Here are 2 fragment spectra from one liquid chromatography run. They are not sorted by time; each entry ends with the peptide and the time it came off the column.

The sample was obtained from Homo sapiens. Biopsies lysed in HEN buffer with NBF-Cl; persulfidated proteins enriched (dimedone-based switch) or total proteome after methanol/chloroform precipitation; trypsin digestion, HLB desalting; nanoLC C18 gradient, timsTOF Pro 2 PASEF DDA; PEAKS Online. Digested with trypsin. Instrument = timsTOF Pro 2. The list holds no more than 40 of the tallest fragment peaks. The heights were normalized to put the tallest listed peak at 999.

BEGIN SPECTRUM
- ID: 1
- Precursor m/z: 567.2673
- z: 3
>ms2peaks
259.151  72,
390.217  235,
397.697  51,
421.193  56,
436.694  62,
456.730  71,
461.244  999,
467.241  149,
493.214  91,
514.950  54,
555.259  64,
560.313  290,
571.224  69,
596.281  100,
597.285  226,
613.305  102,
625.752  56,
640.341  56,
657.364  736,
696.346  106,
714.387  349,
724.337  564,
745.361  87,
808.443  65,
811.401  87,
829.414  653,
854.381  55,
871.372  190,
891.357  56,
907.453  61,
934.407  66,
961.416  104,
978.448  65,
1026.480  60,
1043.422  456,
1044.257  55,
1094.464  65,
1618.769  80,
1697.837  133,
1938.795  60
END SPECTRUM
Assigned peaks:
| m/z | ion |
|---|---|
| 461.244 | y5 |
| 560.313 | y6 |
| 657.364 | y7 |
| 714.387 | y8 |
| 829.414 | y9 |
| 467.241 | b3 |
| 596.281 | b4 |
| 724.337 | b5 |
| 871.372 | b6 |
| 1043.422 | b8 |
| 640.341 | y7-NH3 |
| 811.401 | y9-H2O |
| 696.346 | a5 |
Interpretation: RFYEQM[Oxidation]N[Deamidated]GPVAGASR [confident]
Elution time: 33.4 minutes

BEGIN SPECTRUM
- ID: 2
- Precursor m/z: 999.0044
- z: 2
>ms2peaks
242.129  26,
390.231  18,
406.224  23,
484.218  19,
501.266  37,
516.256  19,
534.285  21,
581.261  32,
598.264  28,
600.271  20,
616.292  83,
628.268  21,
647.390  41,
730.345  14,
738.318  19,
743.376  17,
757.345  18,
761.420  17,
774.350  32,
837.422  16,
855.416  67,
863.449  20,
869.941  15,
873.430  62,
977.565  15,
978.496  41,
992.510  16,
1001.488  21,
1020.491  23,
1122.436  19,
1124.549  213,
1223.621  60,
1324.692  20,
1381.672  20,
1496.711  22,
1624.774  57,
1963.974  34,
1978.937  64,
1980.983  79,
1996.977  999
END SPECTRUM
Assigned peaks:
| m/z | ion |
|---|---|
| 406.224 | y4 |
| 534.285 | y5 |
| 761.420 | y7 |
| 1124.549 | y10 |
| 1223.621 | y11 |
| 1324.692 | y12 |
| 1381.672 | y13 |
| 1496.711 | y14 |
| 1624.774 | y15 |
| 501.266 | b5 |
| 616.292 | b6 |
| 774.350 | b8 |
| 873.430 | b9 |
| 1020.491 | b10 |
| 757.345 | b8-NH3 |
| 855.416 | b9-H2O |
| 1996.977 | parent |
Interpretation: TGTLQDGTVFDTNIQTSAK [fairly confident]
Elution time: 68.6 minutes